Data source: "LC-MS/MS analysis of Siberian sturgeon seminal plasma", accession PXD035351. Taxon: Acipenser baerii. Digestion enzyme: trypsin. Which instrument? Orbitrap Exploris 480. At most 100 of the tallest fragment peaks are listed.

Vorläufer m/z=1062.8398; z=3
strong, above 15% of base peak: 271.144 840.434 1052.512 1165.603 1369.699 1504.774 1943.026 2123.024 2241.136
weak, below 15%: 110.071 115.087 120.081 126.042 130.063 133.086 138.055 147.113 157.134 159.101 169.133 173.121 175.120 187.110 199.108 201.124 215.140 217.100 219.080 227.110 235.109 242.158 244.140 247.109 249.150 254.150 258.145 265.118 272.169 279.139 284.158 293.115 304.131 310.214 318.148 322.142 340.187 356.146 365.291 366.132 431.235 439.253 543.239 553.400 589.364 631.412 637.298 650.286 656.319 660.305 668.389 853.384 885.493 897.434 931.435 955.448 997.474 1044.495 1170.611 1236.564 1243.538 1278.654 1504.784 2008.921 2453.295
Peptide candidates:
1) YASIC[+45.9877]QM[+15.9949]N[+0.9840]GIVPIVEPEILPDGDHDLKR picked at isotope +1: 0.65
2) YASIC[+45.9877]Q[+0.9840]M[+15.9949]N[+0.9840]GIVPIVEPEILPDGDHDLKR: 0.15
From protein: Fructose-bisphosphate aldolase (Q76BD9); Measured neutral mass: 3185.498 Da (M+1 peak)
Fragment matches for the leading candidate:
* 110.071 = imm(H)
* 175.120 = y1+
* 217.100 = b2-H2O+
* 235.109 = b2+
* 304.131 = b3-H2O+
* 310.214 = internal IVP
* 322.142 = b3+
* 340.187 = internal PEI
* 356.146 = internal EPE
* 439.253 = internal PIVE
* 668.389 = y5+
* 840.434 = y7+
* 955.448 = y8+
* 1052.512 = y9+
* 1165.603 = y10+
* 1243.538 = b11+
* 1504.774 = y13+
* 1943.026 = y17+